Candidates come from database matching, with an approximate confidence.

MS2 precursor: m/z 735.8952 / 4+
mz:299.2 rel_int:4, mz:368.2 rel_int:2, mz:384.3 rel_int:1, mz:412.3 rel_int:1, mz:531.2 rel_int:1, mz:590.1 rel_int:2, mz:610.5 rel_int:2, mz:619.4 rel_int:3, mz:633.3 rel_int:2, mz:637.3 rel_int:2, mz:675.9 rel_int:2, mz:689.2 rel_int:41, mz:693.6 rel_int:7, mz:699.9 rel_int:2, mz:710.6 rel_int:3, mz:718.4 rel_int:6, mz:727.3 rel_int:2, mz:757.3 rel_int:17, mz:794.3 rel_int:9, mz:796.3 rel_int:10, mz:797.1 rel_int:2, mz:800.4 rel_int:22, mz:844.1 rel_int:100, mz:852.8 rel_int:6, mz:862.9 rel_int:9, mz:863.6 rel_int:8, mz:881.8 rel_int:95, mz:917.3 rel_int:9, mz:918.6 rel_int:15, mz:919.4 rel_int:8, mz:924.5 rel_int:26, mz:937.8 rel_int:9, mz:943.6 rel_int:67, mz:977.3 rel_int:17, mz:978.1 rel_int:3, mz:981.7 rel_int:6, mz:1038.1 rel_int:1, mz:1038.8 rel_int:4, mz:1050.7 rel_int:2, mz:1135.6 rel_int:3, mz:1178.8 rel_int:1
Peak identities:
796.3: y14^2+
852.8: y15^2+
917.3: y16^2+
981.7: y17^2+
757.3: y20^3+
800.4: y21^3+
844.1: y22^3+
943.6: y25^3+
299.2: b3
412.3: b4
619.4: b11^2+
794.3: y21-H2O^3+
881.8: b16^2+ or y23^3+
Peptide: LGQIMEGHLEEIIDALTLSEQTDK[+8.0142]LK[+8.0142] [strong, 90%]
Molecular formula: C115[13C]12H214N28[15N]4O44S
Share of listed intensity explained: 66%
Bond coverage: 9 of 25
From protein: Peptide chain release factor 1 (prfA, A6QIW2)
Neutral mass: 2939.552 Da
Order not shown by the fragments: G2-Q3, G7-L9, I13-K26

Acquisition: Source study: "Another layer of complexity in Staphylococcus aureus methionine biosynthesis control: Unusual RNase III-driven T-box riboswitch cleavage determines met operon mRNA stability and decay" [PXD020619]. Origin (species): Staphylococcus aureus subsp. aureus str. Newman. Recorded for this sample: strain: Newman; material: cells; medium: chemically defined medium without methionine; treatment: methionine addition after methionine deprivation; dose: 10 mM methionine. The digest was prepared with trypsin. Low-resolution MS/MS; allow 0.5 m/z on fragment masses.